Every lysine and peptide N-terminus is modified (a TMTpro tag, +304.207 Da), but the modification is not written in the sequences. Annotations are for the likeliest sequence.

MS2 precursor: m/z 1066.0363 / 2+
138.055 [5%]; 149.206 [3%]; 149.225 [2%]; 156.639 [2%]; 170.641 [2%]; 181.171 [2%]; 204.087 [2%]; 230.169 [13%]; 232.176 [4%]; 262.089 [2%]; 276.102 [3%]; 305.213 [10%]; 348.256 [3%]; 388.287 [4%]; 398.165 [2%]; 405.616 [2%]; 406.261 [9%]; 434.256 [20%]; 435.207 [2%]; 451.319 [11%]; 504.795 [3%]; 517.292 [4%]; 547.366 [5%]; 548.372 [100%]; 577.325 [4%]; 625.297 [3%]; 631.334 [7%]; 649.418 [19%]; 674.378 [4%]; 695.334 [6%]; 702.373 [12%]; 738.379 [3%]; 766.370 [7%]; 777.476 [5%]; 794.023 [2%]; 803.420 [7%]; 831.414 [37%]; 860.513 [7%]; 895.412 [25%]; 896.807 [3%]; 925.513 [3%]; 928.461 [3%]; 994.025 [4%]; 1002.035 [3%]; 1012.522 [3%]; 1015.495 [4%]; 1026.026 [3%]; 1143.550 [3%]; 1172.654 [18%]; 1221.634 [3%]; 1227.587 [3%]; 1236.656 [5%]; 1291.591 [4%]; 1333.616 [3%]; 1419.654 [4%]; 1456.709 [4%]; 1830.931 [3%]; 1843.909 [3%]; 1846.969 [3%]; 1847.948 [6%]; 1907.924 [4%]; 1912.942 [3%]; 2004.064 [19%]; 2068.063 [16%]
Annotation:
451.319  y1 +K
548.372  y2 +P
649.418  y3 +T
777.476  y4 +Q
1236.656  y8
434.256  b1 +E
695.334  b3 +M[Oxidation]N
766.370  b4 +A
895.412  b5 +E
860.513  y5-CH4SO
1172.654  y8-CH4SO
517.292  b2-CH4SO
631.334  b3-CH4SO
702.373  b4-CH4SO
831.414  b5-CH4SO
928.461  b6-CH4SO
1015.495  b7-CH4SO
1143.550  b8-CH4SO
406.261  a1
738.379  a4
276.102  int. QM[Oxidation]
305.213  whole tag
Peptide call: EM[Oxidation]NAEPSQM[Oxidation]QTPK (confidence 0.99)
Monoisotopic mass: 2130.0582 Da
Intensity explained: 64%
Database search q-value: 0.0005
Source protein: Partitioning defective 3 homolog (Pard3, Q99NH2)
Residues: 555-567
Species: Mus musculus
Residues the ladder does not order: M2-N3, P6-M9

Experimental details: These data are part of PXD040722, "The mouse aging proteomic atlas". The sample comes from Mus musculus. Proteomic atlas of aging across eight mouse tissues (aorta, brain, heart, kidney, liver, lung, gastrocnemius muscle, abdominal skin) from male mice aged 6, 15, 24 and 30 months, with 4 biological replicates per age. Whole-tissue lysates and, for five tissues, a low-soluble protein-enriched fraction were analysed with TMT16plex labelling, so each multiplexed run combines all ages. The sample: strain: C57BL/6J; genotype: wild type; mixed in run: ages 6, 15, 24 and 30 months. The proteins underwent trypsin digestion. Data acquired on Orbitrap Fusion Lumos.